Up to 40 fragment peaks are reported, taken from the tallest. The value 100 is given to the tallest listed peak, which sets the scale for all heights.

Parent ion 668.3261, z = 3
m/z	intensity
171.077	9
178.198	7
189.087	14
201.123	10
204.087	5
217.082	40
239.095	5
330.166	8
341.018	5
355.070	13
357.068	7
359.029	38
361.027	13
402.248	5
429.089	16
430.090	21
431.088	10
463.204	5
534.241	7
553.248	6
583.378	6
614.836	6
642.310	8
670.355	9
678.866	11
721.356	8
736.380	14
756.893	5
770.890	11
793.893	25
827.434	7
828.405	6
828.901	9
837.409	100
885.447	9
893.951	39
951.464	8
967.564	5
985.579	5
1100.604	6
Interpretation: TDISDDQQDIQRGKGLVD
Match probability: 0.99
Could also be: -
Modified residues: none; Theoretical neutral mass: 2001.9603 Da; Error: -1.9 ppm; Share of listed intensity explained: 59%; Bond coverage: 9 of 17; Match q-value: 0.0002; Protein match: Ribulose bisphosphate carboxylase/oxygenase activase, chloroplastic (LOC112290569, A9RES5); Location: 75-92; Observed mass: 2001.956 Da; Order not shown by the fragments: I10-D18
Ion assignments: 189.087 is a2 | 201.123 is int(IS) | 217.082 is b2 | 330.166 is b3 | 614.836 is y11(2+) | 670.355 is y12-17(2+) | 678.866 is y12(2+) | 736.380 is y13(2+) | 793.893 is y14(2+) | 828.405 is y15-18(2+) | 828.901 is y15-17(2+) | 837.409 is y15(2+) | 893.951 is y16(2+) | 951.464 is y17(2+) | 967.564 is y9-18 | 985.579 is y9 | 1100.604 is y10

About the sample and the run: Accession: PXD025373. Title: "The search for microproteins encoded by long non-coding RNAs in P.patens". Sample source (organism): Physcomitrium patens. Peptidomic mass spectrometry of the moss Physcomitrella patens was used to validate translation of small open reading frames predicted in long non-coding RNAs. Sample conditions: material: gametophore; extract: endogenous peptides. Protease: none. Instrument and fragmentation method: Q Exactive HF, HCD.